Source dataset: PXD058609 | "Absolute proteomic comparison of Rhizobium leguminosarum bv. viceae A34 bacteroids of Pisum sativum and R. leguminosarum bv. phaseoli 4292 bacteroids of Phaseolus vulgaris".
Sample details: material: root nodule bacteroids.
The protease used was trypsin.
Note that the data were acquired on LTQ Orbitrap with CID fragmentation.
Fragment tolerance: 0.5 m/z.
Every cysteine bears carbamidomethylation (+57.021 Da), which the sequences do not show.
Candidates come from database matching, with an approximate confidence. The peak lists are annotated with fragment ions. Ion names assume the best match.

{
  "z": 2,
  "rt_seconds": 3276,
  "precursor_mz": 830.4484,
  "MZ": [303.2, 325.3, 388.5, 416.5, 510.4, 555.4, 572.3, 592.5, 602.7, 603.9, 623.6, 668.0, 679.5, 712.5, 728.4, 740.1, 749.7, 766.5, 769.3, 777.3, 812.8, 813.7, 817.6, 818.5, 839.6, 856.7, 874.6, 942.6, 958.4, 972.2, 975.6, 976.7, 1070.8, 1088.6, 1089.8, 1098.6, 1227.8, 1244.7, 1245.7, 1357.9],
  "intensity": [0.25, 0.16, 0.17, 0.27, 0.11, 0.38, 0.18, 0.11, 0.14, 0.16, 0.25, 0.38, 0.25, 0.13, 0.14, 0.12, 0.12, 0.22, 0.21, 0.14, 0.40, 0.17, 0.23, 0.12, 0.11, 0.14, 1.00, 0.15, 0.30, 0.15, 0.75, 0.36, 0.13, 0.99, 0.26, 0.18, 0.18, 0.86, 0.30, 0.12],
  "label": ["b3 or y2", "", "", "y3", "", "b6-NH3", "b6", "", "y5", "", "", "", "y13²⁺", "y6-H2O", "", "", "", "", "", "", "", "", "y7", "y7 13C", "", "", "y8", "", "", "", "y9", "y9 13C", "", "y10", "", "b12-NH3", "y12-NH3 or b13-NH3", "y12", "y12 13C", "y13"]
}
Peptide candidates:
- MGNIGVLTGSQGEIRK (0.99)
Mods: none
Formula: C69H122N22O23S
Theoretical neutral mass: 1658.8774 Da
Matched intensity: 62%
Observed mass: 1658.882 Da
Order not fixed by the main ion series: M1-N3, G5-V6, S10-Q11, G12-E13, I14-K16